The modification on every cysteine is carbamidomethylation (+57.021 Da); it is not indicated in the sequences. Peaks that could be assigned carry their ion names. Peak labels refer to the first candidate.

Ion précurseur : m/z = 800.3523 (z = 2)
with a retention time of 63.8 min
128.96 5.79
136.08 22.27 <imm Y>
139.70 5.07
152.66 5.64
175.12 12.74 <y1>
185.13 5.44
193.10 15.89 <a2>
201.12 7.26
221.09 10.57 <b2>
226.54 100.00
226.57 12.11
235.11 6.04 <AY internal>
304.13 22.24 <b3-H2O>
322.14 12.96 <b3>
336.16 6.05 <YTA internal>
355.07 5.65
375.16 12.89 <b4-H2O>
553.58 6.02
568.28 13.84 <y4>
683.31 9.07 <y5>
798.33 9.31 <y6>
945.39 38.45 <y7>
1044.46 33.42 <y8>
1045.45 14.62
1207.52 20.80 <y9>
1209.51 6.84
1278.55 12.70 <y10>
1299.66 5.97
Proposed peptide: GYTAYVFDDTYER
P(correct): 99%
Alternatives: none
Molecular formula: C73H98N16O25 | Theoretical neutral mass: 1598.6889 Da | Precursor mass error: +0.7 ppm | Explained intensity: 59% | Bonds covered: 9 of 12 | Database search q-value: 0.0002 | Residues whose order the peaks leave open: G1-Y2, T10-E12

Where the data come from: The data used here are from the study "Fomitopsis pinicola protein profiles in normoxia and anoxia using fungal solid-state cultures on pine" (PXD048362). Organism(s): Fomitopsis pinicola. The protease used was trypsin. The instrument in this experiment was Orbitrap Exploris 480.